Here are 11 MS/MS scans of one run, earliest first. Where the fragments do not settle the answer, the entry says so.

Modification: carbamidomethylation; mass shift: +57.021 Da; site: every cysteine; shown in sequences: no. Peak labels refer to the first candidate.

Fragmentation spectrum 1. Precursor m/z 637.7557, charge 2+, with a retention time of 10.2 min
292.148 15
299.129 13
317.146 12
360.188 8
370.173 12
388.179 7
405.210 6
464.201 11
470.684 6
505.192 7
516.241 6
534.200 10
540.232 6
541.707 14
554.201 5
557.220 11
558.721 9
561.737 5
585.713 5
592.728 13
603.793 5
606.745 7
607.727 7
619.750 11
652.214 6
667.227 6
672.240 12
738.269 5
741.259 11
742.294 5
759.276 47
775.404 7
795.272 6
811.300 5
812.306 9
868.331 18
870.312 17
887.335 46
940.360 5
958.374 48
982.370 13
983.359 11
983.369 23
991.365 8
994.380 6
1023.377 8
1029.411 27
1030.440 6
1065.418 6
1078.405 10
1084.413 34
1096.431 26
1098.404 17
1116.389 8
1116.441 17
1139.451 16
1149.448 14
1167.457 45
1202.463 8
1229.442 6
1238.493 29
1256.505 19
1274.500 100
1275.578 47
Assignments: {"292.148": "y3", "464.201": "y5", "672.240": "y7", "759.276": "y8", "887.335": "y9", "958.374": "y10", "1029.411": "y11", "1116.441": "y12", "317.146": "b4", "388.179": "b5", "516.241": "b6", "868.331": "b10", "983.369": "b11", "1084.413": "b12", "741.259": "y8-H2O", "870.312": "y9-NH3", "940.360": "y10-H2O", "370.173": "b5-H2O", "1167.457": "b13-H2O", "360.188": "a5"}
Possible sequences: {"ASSAAQSDAGDTTA and a sodium ion in place of a proton (+21.982 Da), position not fixed by the fragments": "probable, 90%"}
Protein's organism: Caulobacter vibrioides

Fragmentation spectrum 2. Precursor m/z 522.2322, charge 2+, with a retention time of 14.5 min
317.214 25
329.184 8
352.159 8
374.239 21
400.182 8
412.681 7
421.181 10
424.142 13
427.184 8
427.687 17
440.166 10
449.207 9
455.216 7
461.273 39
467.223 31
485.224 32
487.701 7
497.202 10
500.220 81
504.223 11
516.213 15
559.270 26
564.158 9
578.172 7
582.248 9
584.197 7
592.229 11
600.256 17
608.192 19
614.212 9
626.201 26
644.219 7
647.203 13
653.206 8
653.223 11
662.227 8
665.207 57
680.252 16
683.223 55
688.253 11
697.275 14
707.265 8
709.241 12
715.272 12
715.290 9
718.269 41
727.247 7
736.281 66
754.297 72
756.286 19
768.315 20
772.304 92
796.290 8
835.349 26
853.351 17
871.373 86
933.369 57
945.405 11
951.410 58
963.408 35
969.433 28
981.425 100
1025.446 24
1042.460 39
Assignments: {"317.214": "y3", "374.239": "y4", "461.273": "y5", "600.256": "y6", "715.290": "y7", "772.304": "y8", "871.373": "y9", "329.184": "b4", "727.247": "b8", "582.248": "y6-H2O", "697.275": "y7-H2O", "754.297": "y8-H2O", "427.184": "y9-H2O++", "709.241": "b8-H2O"}
Possible sequences: {"TAVGDDSGLGK and an aluminium ion in place of three protons (+23.958 Da), position not fixed by the fragments": "probable, 90%"}
Protein's organism: Caulobacter vibrioides

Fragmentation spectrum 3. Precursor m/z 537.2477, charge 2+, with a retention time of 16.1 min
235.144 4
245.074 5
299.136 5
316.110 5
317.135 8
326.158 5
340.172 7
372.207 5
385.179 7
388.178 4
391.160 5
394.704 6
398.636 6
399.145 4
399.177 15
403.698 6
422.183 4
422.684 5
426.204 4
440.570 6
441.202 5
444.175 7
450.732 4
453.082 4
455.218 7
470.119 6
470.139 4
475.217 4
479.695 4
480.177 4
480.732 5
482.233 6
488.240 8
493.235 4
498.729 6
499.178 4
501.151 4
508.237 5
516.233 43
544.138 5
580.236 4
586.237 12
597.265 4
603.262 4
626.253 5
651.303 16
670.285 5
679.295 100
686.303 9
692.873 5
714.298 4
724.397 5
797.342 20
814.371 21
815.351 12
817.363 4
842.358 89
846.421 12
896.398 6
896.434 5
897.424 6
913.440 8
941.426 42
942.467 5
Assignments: {"317.135": "b2", "388.178": "b3", "516.233": "b4", "679.295": "b5", "842.358": "b6", "941.426": "b7", "488.240": "a4", "651.303": "a5"}
Possible sequences: {"RCAQYYVN": "probable, 95%"}
Molecular formula: C46H68N14O14S
Monoisotopic mass: 1072.4760 Da
Error: +4.5 ppm
Protein's organism: Caulobacter vibrioides
Termini: one end was not made by the enzyme

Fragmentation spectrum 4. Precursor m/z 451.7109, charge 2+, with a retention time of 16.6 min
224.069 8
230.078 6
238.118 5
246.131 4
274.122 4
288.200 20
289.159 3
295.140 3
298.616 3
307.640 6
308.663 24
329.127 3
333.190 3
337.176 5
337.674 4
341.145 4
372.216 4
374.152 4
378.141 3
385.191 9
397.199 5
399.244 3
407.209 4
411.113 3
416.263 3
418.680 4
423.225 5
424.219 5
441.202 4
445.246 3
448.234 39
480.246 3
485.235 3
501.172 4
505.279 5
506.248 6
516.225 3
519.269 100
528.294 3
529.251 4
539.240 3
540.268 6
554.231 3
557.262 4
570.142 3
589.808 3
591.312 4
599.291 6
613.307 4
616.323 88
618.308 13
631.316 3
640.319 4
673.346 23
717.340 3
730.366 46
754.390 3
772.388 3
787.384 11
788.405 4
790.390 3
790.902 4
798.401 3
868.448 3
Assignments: {"288.200": "y2", "448.234": "y3", "519.269": "y4", "616.323": "y5", "308.663": "y5++", "673.346": "y6", "337.176": "y6++", "730.366": "y7", "787.384": "y8", "230.078": "b3", "599.291": "y5-NH3", "274.122": "int CL", "329.127": "int PAC"}
Possible sequences: {"N[+0.9840]GGGPACLR": "secure, 99%"}
Molecular formula: C35H59N13O13S
Monoisotopic mass: 901.4076 Da
Error: -0.4 ppm

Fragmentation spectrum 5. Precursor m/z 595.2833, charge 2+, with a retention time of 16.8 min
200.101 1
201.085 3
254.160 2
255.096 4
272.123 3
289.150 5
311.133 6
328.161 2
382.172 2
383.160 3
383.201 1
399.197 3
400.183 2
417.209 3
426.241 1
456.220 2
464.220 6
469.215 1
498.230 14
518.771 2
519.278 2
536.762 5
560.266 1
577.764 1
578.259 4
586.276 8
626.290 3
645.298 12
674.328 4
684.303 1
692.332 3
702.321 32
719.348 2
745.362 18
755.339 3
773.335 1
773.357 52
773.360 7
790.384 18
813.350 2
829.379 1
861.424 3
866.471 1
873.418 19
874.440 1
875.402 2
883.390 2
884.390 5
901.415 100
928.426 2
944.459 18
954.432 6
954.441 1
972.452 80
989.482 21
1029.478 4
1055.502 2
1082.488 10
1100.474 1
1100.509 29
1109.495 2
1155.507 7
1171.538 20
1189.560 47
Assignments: {"289.150": "y3", "417.209": "y4", "692.332": "y7", "254.160": "b2", "383.201": "b3", "498.230": "b4", "645.298": "b5", "702.321": "b6", "773.357": "b7", "901.415": "b8", "972.452": "b9", "1100.509": "b10", "200.101": "y2-H2O", "201.085": "y2-NH3", "272.123": "y3-NH3", "399.197": "y4-H2O", "400.183": "y4-NH3", "684.303": "b6-H2O", "755.339": "b7-H2O", "884.390": "b8-NH3", "954.441": "b9-H2O", "674.328": "a6", "745.362": "a7", "873.418": "a8", "944.459": "a9", "586.276": "p-H2O++", "1189.560": "p", "328.161": "int QAQ"}
Possible sequences: {"PREDFGAQAQA": "secure, 99%"}
Molecular formula: C50H76N16O18
Monoisotopic mass: 1188.5523 Da
Error: -0.3 ppm
Protein's organism: Caulobacter vibrioides

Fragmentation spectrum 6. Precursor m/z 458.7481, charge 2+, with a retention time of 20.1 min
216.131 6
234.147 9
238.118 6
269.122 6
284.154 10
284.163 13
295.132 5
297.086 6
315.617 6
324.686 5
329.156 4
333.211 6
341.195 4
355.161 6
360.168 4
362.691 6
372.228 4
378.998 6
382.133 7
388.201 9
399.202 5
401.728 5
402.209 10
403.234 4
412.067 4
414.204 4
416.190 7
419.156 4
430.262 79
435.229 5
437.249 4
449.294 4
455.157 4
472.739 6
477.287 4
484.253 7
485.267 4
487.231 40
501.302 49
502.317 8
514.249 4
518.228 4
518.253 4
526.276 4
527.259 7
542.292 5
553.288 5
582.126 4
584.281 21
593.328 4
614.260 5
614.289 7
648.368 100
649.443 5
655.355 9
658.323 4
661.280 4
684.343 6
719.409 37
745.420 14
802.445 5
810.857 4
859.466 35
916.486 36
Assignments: {"234.147": "y2", "333.211": "y3", "430.262": "y4", "501.302": "y5", "648.368": "y6", "324.686": "y6++", "719.409": "y7", "802.445": "y8", "401.728": "y8++", "859.466": "y9", "269.122": "b4", "416.190": "b5", "487.231": "b6", "584.281": "b7", "216.131": "y2-H2O", "916.486": "p"}
Possible sequences: {"GGT[-18.0106]AFAPVSK": "probable, 90%"}
Molecular formula: C42H65N11O12
Monoisotopic mass: 915.4814 Da
Error: +0.3 ppm
Protein's organism: Caulobacter vibrioides

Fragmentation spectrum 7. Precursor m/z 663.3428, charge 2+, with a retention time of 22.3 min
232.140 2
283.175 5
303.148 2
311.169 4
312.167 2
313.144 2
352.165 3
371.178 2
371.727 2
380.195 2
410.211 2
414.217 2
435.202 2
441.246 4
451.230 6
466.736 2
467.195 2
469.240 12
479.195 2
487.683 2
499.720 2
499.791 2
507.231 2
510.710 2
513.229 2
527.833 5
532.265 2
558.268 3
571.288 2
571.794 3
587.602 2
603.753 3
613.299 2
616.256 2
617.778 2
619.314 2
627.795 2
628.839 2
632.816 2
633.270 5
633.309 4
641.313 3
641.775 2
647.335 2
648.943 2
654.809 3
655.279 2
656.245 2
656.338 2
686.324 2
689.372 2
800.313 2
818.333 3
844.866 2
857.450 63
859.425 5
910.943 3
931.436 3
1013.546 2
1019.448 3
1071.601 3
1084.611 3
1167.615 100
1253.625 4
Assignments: {"232.140": "y2", "857.450": "y8", "1013.546": "y10", "1167.615": "y12", "469.240": "b6", "619.314": "y13-NH3++", "352.165": "b5-H2O", "451.230": "b6-H2O", "441.246": "a6", "513.229": "int PNTEA"}
Possible sequences: {"ASPGGVPNTEAIGR": "outside chance, 35%"}

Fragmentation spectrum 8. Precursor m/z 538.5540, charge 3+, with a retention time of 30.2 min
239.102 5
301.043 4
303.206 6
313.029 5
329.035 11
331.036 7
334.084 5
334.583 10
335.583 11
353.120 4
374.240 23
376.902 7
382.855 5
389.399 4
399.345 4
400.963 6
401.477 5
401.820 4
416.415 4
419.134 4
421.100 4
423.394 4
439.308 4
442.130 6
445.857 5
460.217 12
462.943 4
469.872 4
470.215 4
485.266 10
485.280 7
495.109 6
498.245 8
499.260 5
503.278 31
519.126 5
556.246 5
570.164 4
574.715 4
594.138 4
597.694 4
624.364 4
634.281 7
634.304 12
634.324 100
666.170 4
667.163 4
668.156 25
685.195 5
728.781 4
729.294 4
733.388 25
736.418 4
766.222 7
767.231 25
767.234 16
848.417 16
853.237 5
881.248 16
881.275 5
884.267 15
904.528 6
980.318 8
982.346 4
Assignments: {"303.206": "y3", "374.240": "y4", "503.278": "y5", "634.324": "y6", "733.388": "y7", "848.417": "y8", "766.222": "b7", "881.248": "b8", "980.318": "b9", "485.266": "y5-H2O"}
Possible sequences: {"SANPEDVDVMEAGVK with an iron(III) ion in place of three protons (+52.911 Da) (unlocalised)": "probable, 90%"}
Protein's organism: Caulobacter vibrioides

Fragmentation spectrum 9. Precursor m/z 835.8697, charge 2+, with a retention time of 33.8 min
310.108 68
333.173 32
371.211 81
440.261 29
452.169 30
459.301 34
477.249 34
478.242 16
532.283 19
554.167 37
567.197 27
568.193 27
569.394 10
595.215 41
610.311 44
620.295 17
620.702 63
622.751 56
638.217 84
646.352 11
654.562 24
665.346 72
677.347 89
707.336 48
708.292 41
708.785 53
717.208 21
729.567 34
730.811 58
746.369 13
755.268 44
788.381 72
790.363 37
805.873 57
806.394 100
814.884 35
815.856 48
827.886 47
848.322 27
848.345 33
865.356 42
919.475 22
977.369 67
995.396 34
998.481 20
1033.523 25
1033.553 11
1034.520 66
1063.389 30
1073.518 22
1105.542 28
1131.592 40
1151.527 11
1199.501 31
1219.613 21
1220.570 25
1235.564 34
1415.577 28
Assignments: {"333.173": "y3", "677.347": "y7", "806.394": "y8", "919.475": "y9", "1033.523": "y10", "707.336": "y14++", "452.169": "b4", "567.197": "b5", "638.217": "b6", "865.356": "b8", "788.381": "y8-H2O", "848.322": "b8-NH3", "977.369": "b9-NH3", "310.108": "int PN[-17.0265]D"}
Possible sequences: {"CPPN[-17.0265]DANIESLSGGEK": "favoured, 70%"}

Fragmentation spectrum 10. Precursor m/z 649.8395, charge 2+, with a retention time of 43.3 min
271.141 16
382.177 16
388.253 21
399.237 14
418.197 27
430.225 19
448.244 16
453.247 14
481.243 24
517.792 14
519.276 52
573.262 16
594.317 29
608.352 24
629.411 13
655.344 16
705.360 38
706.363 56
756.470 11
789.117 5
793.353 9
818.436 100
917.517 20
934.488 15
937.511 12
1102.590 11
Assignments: {"448.244": "y4", "519.276": "y5", "705.360": "y6", "818.436": "y7", "917.517": "y8", "1102.590": "y10", "382.177": "b4", "481.243": "b5", "594.317": "b6", "430.225": "y4-H2O", "453.247": "a5"}
Possible sequences: {"VN[-17.0265]GQVIWASDVK": "favoured, 70%"}

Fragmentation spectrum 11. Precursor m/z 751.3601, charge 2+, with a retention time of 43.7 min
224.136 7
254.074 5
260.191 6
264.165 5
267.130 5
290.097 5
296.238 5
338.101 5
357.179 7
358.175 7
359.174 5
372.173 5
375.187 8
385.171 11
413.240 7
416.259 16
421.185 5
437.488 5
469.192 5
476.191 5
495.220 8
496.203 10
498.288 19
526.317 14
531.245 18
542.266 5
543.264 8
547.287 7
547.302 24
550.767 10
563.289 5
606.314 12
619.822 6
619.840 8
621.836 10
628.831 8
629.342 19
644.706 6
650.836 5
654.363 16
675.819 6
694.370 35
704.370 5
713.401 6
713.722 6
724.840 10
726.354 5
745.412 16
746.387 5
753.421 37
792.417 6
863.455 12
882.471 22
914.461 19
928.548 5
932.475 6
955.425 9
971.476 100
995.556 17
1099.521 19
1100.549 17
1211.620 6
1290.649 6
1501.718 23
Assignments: {"416.259": "y4", "547.302": "y5", "694.370": "y6", "914.461": "y8", "971.476": "y9", "1099.521": "y10", "290.097": "b3", "531.245": "b5", "955.425": "b9", "385.171": "b4-H2O", "1501.718": "p"}
Possible sequences: {"N[+0.9840]SSLQGGYFMIGAR": "probable, 95%"}
Molecular formula: C65H100N18O21S
Monoisotopic mass: 1500.7031 Da
Error: +1.7 ppm
Protein's organism: Caulobacter vibrioides

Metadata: The analysed material came from Caulobacter vibrioides NA1000. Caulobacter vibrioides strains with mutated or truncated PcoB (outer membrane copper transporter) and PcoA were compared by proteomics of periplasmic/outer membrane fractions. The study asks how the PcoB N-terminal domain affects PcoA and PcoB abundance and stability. The sample: strain: NA1000; medium: PYE. The digest was prepared with trypsin. The mass spectrometer used for acquisition was timsTOF Pro.